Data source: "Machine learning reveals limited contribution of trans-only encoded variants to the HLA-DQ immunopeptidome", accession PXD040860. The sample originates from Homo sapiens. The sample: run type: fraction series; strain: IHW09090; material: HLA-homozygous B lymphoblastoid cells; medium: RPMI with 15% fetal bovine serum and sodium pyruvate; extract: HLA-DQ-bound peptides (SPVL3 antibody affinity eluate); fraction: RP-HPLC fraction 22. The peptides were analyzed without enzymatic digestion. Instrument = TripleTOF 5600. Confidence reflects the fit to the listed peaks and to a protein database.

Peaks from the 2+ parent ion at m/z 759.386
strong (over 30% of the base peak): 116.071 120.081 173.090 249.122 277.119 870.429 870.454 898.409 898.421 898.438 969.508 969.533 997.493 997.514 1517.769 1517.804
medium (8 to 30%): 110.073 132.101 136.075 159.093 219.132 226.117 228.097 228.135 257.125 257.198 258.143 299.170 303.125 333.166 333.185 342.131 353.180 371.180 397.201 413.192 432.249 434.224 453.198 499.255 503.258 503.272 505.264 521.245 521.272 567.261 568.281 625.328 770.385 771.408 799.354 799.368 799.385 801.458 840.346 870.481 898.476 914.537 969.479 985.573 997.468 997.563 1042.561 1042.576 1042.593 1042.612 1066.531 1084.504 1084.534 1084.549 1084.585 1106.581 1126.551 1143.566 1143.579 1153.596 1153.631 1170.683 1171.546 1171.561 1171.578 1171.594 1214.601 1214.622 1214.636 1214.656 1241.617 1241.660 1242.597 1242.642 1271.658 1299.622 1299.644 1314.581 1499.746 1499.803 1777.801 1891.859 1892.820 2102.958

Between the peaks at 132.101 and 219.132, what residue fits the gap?
Here the gap is 87.031, a match for serine (S) with its residue mass of 87.032.

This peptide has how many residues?
16 residues.

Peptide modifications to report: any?
No, nothing to report.

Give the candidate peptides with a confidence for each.
AGPWGRCAVVSSAGSL
Confidence: near certain, 99%
Could also be: none

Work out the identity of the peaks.
898.438: b9 | 997.514: b10 | 969.508: a10 | 799.368: b8 | 258.143: y3-H2O | 159.093: imm W | 1084.534: b11 | 1214.601: a13 | 219.132: y2 | 1171.561: b12 | 226.117: b3 | 625.328: b6 | 434.224: y5 | 1299.622: b14 | 1066.531: b11-H2O | 499.255: b10²⁺ | 1242.597: b13 | 1106.581: y12 | 1143.566: a12 | 132.101: y1

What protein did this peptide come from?
Beta-galactoside alpha-2,6-sialyltransferase 1 (ST6GAL1, P15907), residues 178 to 193.

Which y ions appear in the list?
y1, y2, y5 and y12.